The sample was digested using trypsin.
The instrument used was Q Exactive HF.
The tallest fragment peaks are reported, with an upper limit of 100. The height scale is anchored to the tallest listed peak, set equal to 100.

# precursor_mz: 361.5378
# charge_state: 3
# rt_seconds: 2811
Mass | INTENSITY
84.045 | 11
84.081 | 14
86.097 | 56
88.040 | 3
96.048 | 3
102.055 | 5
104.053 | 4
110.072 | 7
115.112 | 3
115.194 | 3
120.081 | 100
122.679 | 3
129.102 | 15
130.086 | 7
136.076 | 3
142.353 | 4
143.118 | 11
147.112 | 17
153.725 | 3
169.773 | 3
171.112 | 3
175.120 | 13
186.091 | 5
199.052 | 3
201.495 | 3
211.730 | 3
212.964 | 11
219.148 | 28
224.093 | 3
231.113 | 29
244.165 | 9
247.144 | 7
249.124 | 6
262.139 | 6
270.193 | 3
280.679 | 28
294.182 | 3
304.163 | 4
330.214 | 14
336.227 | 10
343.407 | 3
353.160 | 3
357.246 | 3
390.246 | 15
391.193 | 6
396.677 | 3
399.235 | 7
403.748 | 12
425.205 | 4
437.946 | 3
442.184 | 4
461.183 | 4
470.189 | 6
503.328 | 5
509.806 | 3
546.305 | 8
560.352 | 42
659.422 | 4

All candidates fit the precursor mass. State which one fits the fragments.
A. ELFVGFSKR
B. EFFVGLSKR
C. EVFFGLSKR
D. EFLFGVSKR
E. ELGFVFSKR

EFFVGLSKR, candidate B.

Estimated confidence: almost certain
Fragment annotation: E-H2O immonium 84.05, K-NH3 immonium 84.08, L/I immonium 86.10, a1 102.06, F immonium 120.08, internal GL-CO 143.12, internal GL 171.11, y1 175.12, internal FV-CO 219.15, internal FV 247.14, a2 249.12, y5++ 280.68, internal FVG 304.16, y6++ 330.21, y3 390.25, y7++ 403.75, y4 503.33, y5 560.35, y6 659.42